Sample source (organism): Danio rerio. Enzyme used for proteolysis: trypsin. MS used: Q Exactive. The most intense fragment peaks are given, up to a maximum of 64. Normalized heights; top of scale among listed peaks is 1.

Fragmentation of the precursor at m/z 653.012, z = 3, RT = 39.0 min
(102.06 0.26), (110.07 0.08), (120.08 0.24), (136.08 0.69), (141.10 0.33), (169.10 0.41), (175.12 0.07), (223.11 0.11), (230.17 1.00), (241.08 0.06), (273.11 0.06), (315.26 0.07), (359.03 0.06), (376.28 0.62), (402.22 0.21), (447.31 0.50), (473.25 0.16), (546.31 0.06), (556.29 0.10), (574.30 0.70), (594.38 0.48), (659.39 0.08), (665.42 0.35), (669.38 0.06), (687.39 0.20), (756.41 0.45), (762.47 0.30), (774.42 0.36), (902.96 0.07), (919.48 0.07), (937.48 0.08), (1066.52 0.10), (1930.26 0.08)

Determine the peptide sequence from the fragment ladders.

In neutral form, the 3+ precursor at m/z 653.012 has a mass of 1956.014 Da.

Starting from water plus a proton (19.018), the y series reads from the C-terminus:
y1 376.28: +357.26 = K(+229.16)
y2 447.31: +71.03 = A
y3 594.38: +147.07 = F
y4 665.42: +71.04 = A
y5 762.47: +97.05 = P
Mass difference, last y ion to MH+: 1194.55 = an unresolved gap

b series from the N-terminal end, starting value H+ (1.007):
b2 402.22: +401.21 = tentatively D + G, after taking off the terminal +229.16, order unknown
b3 473.25: +71.03 = A
b4 574.30: +101.05 = T
b5 687.39: +113.09 = L/I
b6 774.42: +87.03 = S
b7 937.48: +163.06 = Y
b8 1066.52: +129.04 = E

From b 1066.52, y 762.47 and the neutral mass: 129.04 = E

From these steps alone: [401.21]ATLSYEEPAFAK[+229.1629]. L is written for L/I.

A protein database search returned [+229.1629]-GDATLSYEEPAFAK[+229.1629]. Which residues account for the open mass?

The gap of 401.21 is [+229.1629]-GD, calculated 401.211.
Its calculated mass is 1956.025 Da, and the precursor gives 1956.014.

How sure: 99%
Annotation:
- y1, 376.28
- y2, 447.31
- y3, 594.38
- y4, 665.42
- y5, 762.47
- b2, 402.22
- b3, 473.25
- b4, 574.30
- b5, 687.39
- b6, 774.42
- b7, 937.48
- b8, 1066.52
- b4-H2O, 556.29
- b5-H2O, 669.38
- b6-H2O, 756.41
- b7-H2O, 919.48
- a4, 546.31
- a5, 659.39
- int PA-CO, 141.10
- int PA, 169.10
- E immonium, 102.06
- F immonium, 120.08
- Y immonium, 136.08
- whole tag, 230.17